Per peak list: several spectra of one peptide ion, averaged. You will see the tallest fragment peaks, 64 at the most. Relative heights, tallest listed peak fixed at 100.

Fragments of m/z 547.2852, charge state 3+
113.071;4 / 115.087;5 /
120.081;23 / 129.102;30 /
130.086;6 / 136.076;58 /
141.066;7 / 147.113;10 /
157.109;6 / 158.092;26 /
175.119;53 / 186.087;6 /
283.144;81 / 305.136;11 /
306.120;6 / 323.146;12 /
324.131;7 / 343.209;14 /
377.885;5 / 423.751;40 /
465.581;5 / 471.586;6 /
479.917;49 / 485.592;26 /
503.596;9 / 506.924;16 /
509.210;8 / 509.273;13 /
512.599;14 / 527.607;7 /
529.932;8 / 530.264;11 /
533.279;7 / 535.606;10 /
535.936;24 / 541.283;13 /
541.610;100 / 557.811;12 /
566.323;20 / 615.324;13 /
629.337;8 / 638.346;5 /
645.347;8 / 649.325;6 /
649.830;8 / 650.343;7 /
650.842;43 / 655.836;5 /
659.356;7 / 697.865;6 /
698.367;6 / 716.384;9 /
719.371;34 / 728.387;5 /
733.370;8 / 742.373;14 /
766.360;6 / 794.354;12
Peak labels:
175.119	y1 +R
343.209	y3 +PA
423.751	y7++
566.323	y9++ +RE
659.356	y11++ +AD
485.592	y12+++ +H
509.273	y13+++ +A
186.087	b2 +NA
323.146	b3 +H
509.210	b5 +AD
794.354	b7 +RE
649.325	b11++
733.370	b13++ +PA
157.109	y1-H2O
645.347	y5-NH3
716.384	y6-NH3
557.811	y9-NH3++
615.324	y10-NH3++
650.842	y11-NH3++
719.371	y12-NH3++
305.136	b3-H2O
306.120	b3-NH3
158.092	a2
766.360	a7
541.283	parent-H2O+++
541.610	parent-NH3+++
324.131	internal-HAD
136.076	Imm-Y
649.830	b11++ iso1
650.343	b11++ iso2
ID: NAHADREIAYRPAR, 0.99
Mods: none; Formula: C69H110N26O21; Monoisotopic mass: 1638.8339 Da; Intensity explained: 60%; Source protein: Aconitate hydratase A (acnA, P25516); Residues: 72-85

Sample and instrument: Organism: Escherichia coli. Fragmentation = HCD.